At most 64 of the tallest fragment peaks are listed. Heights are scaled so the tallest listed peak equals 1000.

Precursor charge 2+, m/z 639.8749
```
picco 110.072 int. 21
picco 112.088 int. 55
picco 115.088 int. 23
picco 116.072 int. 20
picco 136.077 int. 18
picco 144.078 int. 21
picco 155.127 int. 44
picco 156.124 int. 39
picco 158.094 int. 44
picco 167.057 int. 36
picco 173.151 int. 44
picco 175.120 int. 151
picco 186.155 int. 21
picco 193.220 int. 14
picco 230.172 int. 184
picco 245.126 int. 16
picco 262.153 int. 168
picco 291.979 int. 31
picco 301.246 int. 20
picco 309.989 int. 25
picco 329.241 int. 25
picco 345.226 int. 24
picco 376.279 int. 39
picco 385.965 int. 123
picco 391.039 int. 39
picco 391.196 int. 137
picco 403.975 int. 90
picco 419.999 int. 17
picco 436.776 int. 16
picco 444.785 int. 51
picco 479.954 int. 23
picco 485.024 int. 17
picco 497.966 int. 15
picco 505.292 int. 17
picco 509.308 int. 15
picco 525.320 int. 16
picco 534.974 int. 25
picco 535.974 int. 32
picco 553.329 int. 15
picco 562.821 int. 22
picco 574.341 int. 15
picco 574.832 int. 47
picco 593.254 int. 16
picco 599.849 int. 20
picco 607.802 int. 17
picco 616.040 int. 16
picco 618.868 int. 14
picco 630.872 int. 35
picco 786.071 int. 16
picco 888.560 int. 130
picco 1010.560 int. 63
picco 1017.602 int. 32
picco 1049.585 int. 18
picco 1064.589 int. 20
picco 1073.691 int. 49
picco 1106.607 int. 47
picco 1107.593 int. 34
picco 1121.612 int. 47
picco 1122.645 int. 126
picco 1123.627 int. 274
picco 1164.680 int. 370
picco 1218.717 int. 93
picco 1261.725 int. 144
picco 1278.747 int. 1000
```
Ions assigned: y1 175.120 | y2 262.153 | y3 391.196 | y5 593.254 | b1 329.241 | b4 888.560 | b4++ 444.785 | b5 1017.602 | b5++ 509.308 | y1-NH3 158.094 | y2-NH3 245.126 | a1 301.246 | precursor-H2O++ 630.872 | precursor 1278.747 | immonium R-NH3 112.088 | tag ion 230.172
First choice: (tmt)-VK(tmt)SDESR [90%]
Modified residues: a TMT 6/10/11-plex tag on the N-terminus and a TMT 6/10/11-plex tag on K2 | Molecular formula: C48[13C]8H97N13[15N]2O18 | Monoisotopic mass: 1277.7345 Da | Error: +0.6 ppm | Bond coverage: 5 of 6 | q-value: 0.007 | Neutral mass: 1277.735 Da

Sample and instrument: organism=Cupriavidus necator H16. Sample details: strain: H16; material: cells. Proteolysis was carried out with trypsin. Instrument for these spectra: Q Exactive. The software merged each recognised isotope cluster into one peak at charge 1.